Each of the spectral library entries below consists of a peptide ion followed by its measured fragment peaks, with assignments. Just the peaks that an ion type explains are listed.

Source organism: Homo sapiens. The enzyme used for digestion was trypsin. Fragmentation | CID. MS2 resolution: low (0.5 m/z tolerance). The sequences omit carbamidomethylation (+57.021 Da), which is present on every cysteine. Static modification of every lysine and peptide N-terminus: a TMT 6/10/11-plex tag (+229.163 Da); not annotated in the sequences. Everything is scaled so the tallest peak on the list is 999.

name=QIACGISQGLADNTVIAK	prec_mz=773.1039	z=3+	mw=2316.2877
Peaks
mz 376.24 intensity 484 [y1+];
mz 377.21 intensity 71 [y1+ isotope];
mz 447.29 intensity 533 [y2+];
mz 448.29 intensity 57 [y2+ isotope];
mz 542.34 intensity 125 [b3+ or y3-H2O+];
mz 560.29 intensity 813 [y3+];
mz 561.41 intensity 100 [y3+ isotope];
mz 572.76 intensity 288 [b9++];
mz 587.31 intensity 120 [y9++];
mz 629.31 intensity 163 [b10++];
mz 659.28 intensity 254 [y4+];
mz 660.31 intensity 90 [y4+ isotope];
mz 664.96 intensity 193 [b11++];
mz 674.27 intensity 76 [a4+];
mz 702.37 intensity 78 [b4+];
mz 820.97 intensity 196 [b14-H2O++];
mz 829.96 intensity 493 [b14++];
mz 857.42 intensity 105 [y6-NH3+];
mz 870.54 intensity 999 [b15-H2O++];
mz 872.31 intensity 264 [b6+];
mz 873.39 intensity 94 [b6+ isotope];
mz 874.68 intensity 71 [y6+];
mz 879.28 intensity 119 [b15++ or y15-H2O++];
mz 936.15 intensity 468 [b16++];
mz 959.42 intensity 73 [b7+];
mz 971.74 intensity 485 [b17++];
mz 989.58 intensity 101 [y7+];
mz 1087.44 intensity 67 [b8+];
mz 1257.62 intensity 59 [b10+]
Reliability: very high, 99%